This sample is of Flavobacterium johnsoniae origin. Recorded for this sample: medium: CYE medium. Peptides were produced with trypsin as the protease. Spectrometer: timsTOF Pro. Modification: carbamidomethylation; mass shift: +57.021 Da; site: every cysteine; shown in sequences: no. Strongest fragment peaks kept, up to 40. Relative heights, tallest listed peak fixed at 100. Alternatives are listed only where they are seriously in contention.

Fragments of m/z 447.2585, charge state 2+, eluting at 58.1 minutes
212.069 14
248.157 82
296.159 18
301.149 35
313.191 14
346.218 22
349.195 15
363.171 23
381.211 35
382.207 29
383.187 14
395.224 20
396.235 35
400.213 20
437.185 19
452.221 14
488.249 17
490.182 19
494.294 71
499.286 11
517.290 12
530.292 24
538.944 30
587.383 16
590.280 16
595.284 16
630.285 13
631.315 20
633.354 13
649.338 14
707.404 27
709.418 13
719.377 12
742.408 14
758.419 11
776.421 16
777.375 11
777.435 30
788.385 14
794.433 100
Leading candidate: VSNVVFTK
Confidence: 99%
Other possibilities: -
Mods: none
Elemental formula: C41H68N10O12
Bond coverage: 6 of 7
Peaks accounted for: 794.433 = y7, 248.157 = y2, 494.294 = y4, 301.149 = b3, 382.207 = b4-H2O, 707.404 = y6, 395.224 = y3, 400.213 = b4, 776.421 = y7-H2O, 383.187 = b4-NH3, 499.286 = b5